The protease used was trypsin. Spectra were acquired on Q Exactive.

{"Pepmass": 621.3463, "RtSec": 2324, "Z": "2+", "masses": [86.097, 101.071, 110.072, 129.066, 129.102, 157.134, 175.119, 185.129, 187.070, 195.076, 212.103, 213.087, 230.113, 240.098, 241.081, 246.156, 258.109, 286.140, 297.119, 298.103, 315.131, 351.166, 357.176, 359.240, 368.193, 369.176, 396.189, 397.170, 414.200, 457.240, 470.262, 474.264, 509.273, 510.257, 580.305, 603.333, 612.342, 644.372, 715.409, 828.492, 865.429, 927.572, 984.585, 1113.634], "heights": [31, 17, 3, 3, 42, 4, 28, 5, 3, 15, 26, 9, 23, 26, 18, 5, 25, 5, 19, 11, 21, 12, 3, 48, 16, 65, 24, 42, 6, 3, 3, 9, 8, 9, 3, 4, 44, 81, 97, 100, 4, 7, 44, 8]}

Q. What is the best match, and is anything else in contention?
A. {"QEGVLAGLDLAR": "99%"}

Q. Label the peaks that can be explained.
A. 828.492 -> y8; 715.409 -> y7; 644.372 -> y6; 359.240 -> y3; 612.342 -> p-H2O 2+; 984.585 -> y10; 397.170 -> b4-NH3; 86.097 -> imm. L/I; 175.119 -> y1; 240.098 -> b2-H2O; 258.109 -> b2; 396.189 -> b4-H2O; 230.113 -> a2; 315.131 -> b3; 297.119 -> b3-H2O; 241.081 -> b2-NH3; 101.071 -> a1; 298.103 -> b3-NH3; 510.257 -> b5-NH3; 474.264 -> y4; 509.273 -> b5-H2O; 1113.634 -> y11; 414.200 -> b4; 185.129 -> internal-LA; 286.140 -> internal-EGV; 246.156 -> y2; 157.134 -> internal-LA-CO; 580.305 -> b6-H2O; 129.066 -> internal-AG; 357.176 -> internal-AGLD; 457.240 -> y4-NH3; 187.070 -> internal-EG

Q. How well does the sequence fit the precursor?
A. We calculate m/z 621.3461, so the error is +0.4 ppm.

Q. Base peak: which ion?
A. The identity of the m/z 828.492 peak is y8: the last 8 residues (LAGLDLAR), charge 1+.

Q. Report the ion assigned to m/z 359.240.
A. m/z 359.240 represents y3, namely the last 3 residues (LAR), charge 1+.